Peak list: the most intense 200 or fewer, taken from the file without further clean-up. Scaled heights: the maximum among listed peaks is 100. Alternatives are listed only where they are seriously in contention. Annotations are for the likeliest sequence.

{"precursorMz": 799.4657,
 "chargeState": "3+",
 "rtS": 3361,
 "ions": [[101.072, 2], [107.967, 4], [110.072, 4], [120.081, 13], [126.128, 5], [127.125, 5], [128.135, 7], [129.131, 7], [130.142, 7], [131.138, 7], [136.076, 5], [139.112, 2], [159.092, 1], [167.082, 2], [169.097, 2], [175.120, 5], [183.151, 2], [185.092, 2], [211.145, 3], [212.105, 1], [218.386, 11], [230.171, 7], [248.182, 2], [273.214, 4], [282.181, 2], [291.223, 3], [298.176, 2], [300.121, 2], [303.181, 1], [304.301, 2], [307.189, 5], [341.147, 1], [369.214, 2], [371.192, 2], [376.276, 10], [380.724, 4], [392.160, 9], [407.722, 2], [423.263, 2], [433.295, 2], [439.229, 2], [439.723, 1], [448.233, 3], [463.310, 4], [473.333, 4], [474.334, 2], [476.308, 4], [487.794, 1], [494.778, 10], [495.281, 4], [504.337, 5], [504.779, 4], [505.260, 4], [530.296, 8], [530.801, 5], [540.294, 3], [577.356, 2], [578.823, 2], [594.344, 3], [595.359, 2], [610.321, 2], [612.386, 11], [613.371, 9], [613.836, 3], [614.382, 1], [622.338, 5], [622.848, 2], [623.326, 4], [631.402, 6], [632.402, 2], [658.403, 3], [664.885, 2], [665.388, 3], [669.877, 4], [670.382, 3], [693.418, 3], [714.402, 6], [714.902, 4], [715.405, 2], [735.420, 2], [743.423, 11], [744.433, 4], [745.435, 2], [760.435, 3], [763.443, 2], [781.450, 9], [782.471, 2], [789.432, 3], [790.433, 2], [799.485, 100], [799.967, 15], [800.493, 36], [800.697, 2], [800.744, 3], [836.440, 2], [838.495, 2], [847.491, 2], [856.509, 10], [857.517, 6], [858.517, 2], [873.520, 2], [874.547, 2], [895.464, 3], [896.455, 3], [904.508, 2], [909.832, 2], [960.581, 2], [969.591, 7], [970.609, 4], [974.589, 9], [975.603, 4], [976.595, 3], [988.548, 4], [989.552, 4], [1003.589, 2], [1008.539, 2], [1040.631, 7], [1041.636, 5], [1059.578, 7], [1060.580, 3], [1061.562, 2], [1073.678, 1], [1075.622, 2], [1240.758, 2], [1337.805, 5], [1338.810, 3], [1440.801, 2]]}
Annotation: y1 (175.120); y2 (303.181); y5 (612.386); y6 (743.423); y7 (856.509); y8 (969.591); y9 (1040.631); y10++ (577.356); y11 (1240.758); y12 (1337.805); b2 (476.308); b3 (613.371); b3++ (307.189); b4 (760.435); b4++ (380.724); b5 (873.520); b6 (988.548); b6++ (494.778); b7 (1059.578); b7++ (530.296); b8++ (578.823); b9++ (622.338); b11++ (714.402); b3-H2O (595.359); b3-H2O++ (298.176); b10-H2O++ (669.877); int(PS-H2O) (167.082); int(AP) (169.097); int(PI-CO) (183.151); int(PS) (185.092); int(PI) (211.145); int(APSL) (369.214); imm(Q) (101.072); imm(H) (110.072); imm(F) (120.081); tag ion (230.171); reporter (126.128); reporter (127.125); reporter (128.135); reporter (129.131); reporter (130.142); reporter (131.138); b6++ iso1 (495.281); b7++ iso1 (530.801); b10-H2O++ iso1 (670.382); b11++ iso1 (714.902); b11++ iso2 (715.405); y7 iso1 (857.517); y7 iso2 (858.517); b6 iso1 (989.552); y9 iso1 (1041.636); b7 iso1 (1060.580); y12 iso1 (1338.810)
Proposed peptides:
1. [+229.1629]-FVHFIDAPSLALIMPIVQR (0.99)
PTMs: a TMT 6/10/11-plex tag on the N-terminus
Backbone bonds with an ion: 15 of 18
Order taken from the database: F1-V2, P15-V17

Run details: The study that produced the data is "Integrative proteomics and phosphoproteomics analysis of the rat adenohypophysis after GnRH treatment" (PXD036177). The sample comes from Rattus norvegicus. Sample details: material: adenohypophysis; multiplexed conditions: negative control and GnRH (gonadorelin) treated. The protease here was trypsin. The peptide ions were fragmented by HCD; the mass spectrometer was Q Exactive HF.